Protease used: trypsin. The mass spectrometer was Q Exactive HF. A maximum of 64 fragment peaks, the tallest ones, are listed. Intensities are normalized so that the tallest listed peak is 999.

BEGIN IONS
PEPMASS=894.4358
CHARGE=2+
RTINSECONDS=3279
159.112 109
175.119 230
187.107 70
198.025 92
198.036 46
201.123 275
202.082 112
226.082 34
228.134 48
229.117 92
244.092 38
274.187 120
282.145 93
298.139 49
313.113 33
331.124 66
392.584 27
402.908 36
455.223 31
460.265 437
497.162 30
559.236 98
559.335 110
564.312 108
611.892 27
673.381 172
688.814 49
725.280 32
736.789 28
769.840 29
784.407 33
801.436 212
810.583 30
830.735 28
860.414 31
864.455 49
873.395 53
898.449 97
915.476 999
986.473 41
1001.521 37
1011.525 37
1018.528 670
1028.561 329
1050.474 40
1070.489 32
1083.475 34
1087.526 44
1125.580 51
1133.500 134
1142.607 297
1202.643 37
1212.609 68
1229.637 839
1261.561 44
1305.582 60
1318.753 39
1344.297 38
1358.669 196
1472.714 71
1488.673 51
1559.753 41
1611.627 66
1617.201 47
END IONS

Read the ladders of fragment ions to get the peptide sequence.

Taking the precursor at m/z 894.4358 with its charge of 2+, we get a neutral mass of 1786.857 Da.

y ladder as read from the C-terminus, with water plus a proton (19.018) as the base:
y1 175.119: +156.101 = R
y2 274.187: +99.068 = V
y3 460.265: +186.078 = W
y4 559.335: +99.070 = V
y5 673.381: +114.046 = N
y6 801.436: +128.055 = Q
y7 915.476: +114.040 = N
y8 1028.561: +113.085 = L/I
y9 1142.607: +114.046 = N
y10 1229.637: +87.030 = S
y11 1358.669: +129.032 = E
y12 1472.714: +114.045 = N
y13 1559.753: +87.039 = S
The gap from the last y ion to the whole peptide (MH+) is 228.11, which corresponds to a gap that may be D + L/I, or E + V, or M + P (this step gives no order)

In the b series, reading runs from the N-terminus and begins at a proton (1.007):
b2 229.117: +228.110 = a gap that may be D + L/I, or E + V, or M + P (this step gives no order)
b? 559.236: +330.119 = residues left unassigned
b? 873.395: +314.159 = a gap that may be K + W (this step gives no order)

From these steps alone: [gap 228.110]SNESNLNQNVWVR. L stands for leucine or isoleucine, which have the same mass.

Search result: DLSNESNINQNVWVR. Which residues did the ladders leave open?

228.110: DL, 228.111 by calculation
The peptide's calculated mass is 1786.860 Da.

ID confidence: 99%
Interpreted peaks: y1+ +R 175.119, y2+ +V 274.187, y3+ +W 460.265, y4+ +V 559.335, y5+ +N 673.381, y6+ +Q 801.436, y7+ +N 915.476, y8+ +I 1028.561, y9+ +N 1142.607, y10+ +S 1229.637, y11+ +E 1358.669, y12+ +N 1472.714, y13+ +S 1559.753, b2+ +DL 229.117, b5+ +SNE 559.236, b8+ +SNI 873.395, y6-NH3+ 784.407, y7-NH3+ 898.449, y8-NH3+ 1011.525, y9-NH3+ 1125.580, y10-NH3+ 1212.609, b3-H2O+ 298.139, a2+ 201.123, SN internal 202.082, NE-H2O internal 226.082, NI internal 228.134, NE internal 244.092, SNE-H2O internal 313.113, SNE internal 331.124